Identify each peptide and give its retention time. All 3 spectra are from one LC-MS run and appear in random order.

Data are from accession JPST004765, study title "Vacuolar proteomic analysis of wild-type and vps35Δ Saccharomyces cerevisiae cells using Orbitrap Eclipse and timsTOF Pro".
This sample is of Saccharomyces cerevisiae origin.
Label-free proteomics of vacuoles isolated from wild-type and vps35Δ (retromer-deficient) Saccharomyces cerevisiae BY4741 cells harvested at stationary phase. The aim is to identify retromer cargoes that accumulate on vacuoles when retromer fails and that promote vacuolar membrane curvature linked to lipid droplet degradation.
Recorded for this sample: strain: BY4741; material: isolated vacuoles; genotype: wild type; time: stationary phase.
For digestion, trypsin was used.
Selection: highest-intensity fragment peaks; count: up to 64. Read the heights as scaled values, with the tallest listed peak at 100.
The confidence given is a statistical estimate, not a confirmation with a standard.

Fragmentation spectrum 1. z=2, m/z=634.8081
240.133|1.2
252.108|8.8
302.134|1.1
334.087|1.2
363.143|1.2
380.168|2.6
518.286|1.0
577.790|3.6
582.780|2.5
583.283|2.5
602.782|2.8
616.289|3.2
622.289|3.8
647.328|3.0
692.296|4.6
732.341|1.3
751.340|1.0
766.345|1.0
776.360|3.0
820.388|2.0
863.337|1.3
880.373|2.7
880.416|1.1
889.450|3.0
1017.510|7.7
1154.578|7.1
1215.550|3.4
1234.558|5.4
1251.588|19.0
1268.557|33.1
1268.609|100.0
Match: NHQLEEEIEK
Reliability: high, 99%
Peak assignments: precursor at 1268.609; b2 at 252.108; y8 at 1017.510; y9 at 1154.578; b5 at 622.289; y9++ at 577.790; y7 at 889.450; y5 at 647.328; y6 at 776.360; b7 at 880.373; b3 at 380.168; b7-NH3 at 863.337; b3-NH3 at 363.143; y4 at 518.286; b6 at 751.340
Eluted at 9.1 min

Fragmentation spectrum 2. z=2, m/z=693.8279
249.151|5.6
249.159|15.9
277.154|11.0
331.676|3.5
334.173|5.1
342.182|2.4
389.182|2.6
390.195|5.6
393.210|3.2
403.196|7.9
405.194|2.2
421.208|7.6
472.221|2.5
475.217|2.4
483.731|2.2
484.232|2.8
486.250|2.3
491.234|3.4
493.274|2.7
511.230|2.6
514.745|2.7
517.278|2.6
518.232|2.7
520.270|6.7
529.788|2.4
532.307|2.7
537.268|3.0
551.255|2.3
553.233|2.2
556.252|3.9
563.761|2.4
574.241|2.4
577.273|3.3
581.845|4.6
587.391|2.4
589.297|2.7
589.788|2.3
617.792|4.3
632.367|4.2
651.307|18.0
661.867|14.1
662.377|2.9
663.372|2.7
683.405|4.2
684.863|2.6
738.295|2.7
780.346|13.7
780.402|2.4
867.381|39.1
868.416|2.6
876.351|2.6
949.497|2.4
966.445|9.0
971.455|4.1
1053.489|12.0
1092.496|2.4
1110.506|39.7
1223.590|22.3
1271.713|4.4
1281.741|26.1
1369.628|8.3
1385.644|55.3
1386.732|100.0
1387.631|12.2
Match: YLGSVSENFQDK
Reliability: high, 99%
Peak assignments: y10 at 1110.506; y7 at 867.381; y11 at 1223.590; y5 at 651.307; a2 at 249.159; y6 at 780.346; y9 at 1053.489; b2 at 277.154; y8 at 966.445; b4-H2O at 403.196; b4 at 421.208; b5 at 520.270; y3 at 390.195; b3 at 334.173; a4 at 393.210; y4 at 537.268; y9-H2O++ at 518.232; b6-H2O at 589.297; y10-H2O at 1092.496; y8-NH3++ at 475.217; y8++ at 483.731
Eluted at 13.2 min

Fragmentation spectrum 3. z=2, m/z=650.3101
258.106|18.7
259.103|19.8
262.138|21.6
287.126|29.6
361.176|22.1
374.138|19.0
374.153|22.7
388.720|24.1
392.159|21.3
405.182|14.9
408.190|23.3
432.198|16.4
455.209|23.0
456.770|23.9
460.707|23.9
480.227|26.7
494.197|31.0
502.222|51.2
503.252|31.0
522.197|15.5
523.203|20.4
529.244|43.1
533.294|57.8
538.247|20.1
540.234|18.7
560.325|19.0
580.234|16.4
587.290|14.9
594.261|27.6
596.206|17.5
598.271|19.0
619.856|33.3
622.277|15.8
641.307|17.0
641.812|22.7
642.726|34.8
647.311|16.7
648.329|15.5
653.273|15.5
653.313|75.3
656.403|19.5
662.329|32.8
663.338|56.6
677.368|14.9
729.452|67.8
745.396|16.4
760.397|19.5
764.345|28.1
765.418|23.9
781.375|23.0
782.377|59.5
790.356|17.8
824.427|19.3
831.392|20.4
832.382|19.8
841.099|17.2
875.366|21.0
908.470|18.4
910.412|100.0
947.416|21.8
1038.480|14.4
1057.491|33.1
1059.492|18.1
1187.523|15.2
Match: LEFEQLYDDK
Reliability: high, 99%
Peak assignments: y7 at 910.412; y5 at 653.313; y8++ at 529.244; y8 at 1057.491; y6-NH3 at 764.345; y6 at 781.375; precursor-H2O++ iso1 at 641.812; y2 at 262.138; y4-NH3 at 523.203; b6 at 760.397; y4 at 540.234; precursor-H2O++ at 641.307; b5 at 647.311; b8 at 1038.480
Eluted at 17.3 min